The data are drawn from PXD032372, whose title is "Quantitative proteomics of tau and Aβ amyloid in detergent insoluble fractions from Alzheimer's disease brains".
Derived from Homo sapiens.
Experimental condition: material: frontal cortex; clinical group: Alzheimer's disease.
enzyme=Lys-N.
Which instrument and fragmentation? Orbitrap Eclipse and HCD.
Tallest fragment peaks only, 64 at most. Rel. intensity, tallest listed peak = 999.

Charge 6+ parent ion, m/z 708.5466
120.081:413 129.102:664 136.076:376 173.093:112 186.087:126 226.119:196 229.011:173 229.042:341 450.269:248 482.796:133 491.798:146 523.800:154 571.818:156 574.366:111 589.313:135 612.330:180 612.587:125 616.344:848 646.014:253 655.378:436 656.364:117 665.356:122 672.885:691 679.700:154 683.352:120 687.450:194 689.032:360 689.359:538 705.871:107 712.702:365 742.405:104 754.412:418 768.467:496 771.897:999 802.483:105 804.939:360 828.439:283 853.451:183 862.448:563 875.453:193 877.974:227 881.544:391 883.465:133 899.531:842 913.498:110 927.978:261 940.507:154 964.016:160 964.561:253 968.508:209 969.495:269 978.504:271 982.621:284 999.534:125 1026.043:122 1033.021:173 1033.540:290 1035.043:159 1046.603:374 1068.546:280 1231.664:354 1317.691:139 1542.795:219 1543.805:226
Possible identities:
1) KAQTAPNKDVQREIADLGEALATAVIPQWQKDELRETL | fairly high
PTMs: none
Chemical formula: C185H305N53O61
Calculated monoisotopic mass: 4245.2393 Da
Intensity explained: 26%
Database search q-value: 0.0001
Observed mass: 4245.236 Da
Fragment assignments:
b16+++ 589.313
b18+++ 646.014
b19+++ 689.032
b20+++ 712.702
y6-H2O+ 742.405
y12++ 771.897
y13++ 828.439
y7+ 875.453
y14++ 877.974
b16++ 883.465
y15++ 913.498
y16++ 964.016
b18++ 968.508
y17++ 999.534
b19++ 1033.021
b20++ 1068.546
y10+ 1317.691
y12+ 1542.795
y12+ iso1 1543.805